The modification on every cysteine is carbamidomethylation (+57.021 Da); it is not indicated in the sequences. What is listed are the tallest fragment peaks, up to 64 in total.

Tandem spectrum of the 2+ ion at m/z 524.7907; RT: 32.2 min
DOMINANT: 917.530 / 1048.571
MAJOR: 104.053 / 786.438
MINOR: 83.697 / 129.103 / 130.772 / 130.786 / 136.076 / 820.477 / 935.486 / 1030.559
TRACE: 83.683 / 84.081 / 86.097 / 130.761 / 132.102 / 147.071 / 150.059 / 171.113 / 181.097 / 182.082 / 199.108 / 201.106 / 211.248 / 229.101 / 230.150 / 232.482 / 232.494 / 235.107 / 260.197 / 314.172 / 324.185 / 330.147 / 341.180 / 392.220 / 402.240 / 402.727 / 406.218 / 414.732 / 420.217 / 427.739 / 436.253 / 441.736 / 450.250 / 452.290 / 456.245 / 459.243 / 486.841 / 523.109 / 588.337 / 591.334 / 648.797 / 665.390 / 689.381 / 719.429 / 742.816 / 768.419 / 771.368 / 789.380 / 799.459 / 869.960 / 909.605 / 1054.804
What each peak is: [(917.530, "y8"), (1048.571, "precursor"), (104.053, "immonium M"), (820.477, "y7"), (84.081, "immonium K-NH3"), (201.106, "a2"), (719.429, "y6"), (591.334, "y5"), (86.097, "immonium L/I"), (260.197, "y2"), (789.380, "b7"), (771.368, "b7-H2O"), (330.147, "b3"), (229.101, "b2"), (459.243, "b8++"), (456.245, "internal PTKE"), (132.102, "y1")]
Putative peptide: MPTKETTKL
Estimated probability: 99%
Runners-up: nothing close
PTMs: none | Formula: C45H81N11O15S | Bonds covered: 6 of 8 | Protein match: Mitotic checkpoint serine/threonine-protein kinase BUB1 beta (BUB1B, O60566) | Residues: 472-480 | Species: Homo sapiens | Stretches of unproven order: E5-T7

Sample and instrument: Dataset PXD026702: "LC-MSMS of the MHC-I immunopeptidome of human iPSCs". Origin (species): Homo sapiens. Conditions of this sample: strain: Fibro-iPSC; material: cells; treatment: interferon gamma; dose: 40 ng/mL; time: 72 hours; extract: MHC class I immunoprecipitation (W6/32). Peptides analyzed as is, no protease digest. Measured on Q Exactive HF.